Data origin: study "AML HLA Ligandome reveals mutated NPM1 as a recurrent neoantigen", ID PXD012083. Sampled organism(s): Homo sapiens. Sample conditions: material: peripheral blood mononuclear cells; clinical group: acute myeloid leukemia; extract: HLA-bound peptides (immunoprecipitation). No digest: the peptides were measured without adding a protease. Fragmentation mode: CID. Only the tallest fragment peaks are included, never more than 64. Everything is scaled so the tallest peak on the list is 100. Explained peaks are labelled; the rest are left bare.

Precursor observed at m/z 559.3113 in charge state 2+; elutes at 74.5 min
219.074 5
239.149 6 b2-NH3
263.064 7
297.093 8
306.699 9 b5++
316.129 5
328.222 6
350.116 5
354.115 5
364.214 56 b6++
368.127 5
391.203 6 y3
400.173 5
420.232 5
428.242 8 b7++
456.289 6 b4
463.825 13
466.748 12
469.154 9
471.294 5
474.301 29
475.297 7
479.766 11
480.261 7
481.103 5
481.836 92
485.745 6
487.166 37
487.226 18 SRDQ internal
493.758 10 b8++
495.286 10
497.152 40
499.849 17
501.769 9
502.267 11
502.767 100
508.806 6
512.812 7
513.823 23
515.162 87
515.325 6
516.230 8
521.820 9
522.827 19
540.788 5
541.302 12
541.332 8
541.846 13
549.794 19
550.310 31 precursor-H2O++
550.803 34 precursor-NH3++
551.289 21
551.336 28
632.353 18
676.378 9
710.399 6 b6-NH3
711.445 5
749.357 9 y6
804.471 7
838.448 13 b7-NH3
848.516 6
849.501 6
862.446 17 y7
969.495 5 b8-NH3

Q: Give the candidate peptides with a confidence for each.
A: VRLSRDQML (0.99)

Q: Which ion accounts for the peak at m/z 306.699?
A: m/z 306.699 is due to b5++, that is, the first 5 residues (VRLSR), charge 2+.